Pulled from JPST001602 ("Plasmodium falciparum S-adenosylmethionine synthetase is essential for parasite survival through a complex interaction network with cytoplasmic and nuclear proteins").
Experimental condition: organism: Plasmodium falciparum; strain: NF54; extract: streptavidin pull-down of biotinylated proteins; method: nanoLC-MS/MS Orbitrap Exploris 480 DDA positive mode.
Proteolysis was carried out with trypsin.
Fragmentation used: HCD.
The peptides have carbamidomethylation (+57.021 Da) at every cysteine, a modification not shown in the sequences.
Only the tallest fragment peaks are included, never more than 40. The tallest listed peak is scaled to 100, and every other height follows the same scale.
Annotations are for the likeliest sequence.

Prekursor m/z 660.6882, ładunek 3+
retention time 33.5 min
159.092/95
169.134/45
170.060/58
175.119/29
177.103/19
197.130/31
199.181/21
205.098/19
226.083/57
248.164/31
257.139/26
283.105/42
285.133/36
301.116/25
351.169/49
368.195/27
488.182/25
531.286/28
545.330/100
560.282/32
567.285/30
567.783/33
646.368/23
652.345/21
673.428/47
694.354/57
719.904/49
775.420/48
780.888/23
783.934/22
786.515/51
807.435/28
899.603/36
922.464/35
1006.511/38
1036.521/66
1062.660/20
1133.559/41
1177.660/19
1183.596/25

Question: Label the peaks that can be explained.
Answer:
* 226.083 = b(2)-H2O
* 248.164 = y(2)
* 283.105 = b(3)-H2O
* 301.116 = b(3)
* 545.330 = y(5)
* 646.368 = y(11)²⁺
* 673.428 = y(6)
* 719.904 = y(12)²⁺
* 775.420 = y(13)-NH3²⁺
* 783.934 = y(13)²⁺
* 786.515 = y(7)
* 899.603 = y(8)
* 1062.660 = y(9)

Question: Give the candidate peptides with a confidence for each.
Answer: ENGLQFNDYLLKPSITK (confident)

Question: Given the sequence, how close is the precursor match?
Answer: +3.2 ppm, based on a calculated m/z of 660.6861.

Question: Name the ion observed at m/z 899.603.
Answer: m/z 899.603 is due to y(8), that is, the last 8 residues (LLKPSITK), charge 1+.

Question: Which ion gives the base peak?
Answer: For m/z 545.330, the assignment is y(5): the last 5 residues (PSITK), charge 1+.

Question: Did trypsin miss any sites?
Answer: No.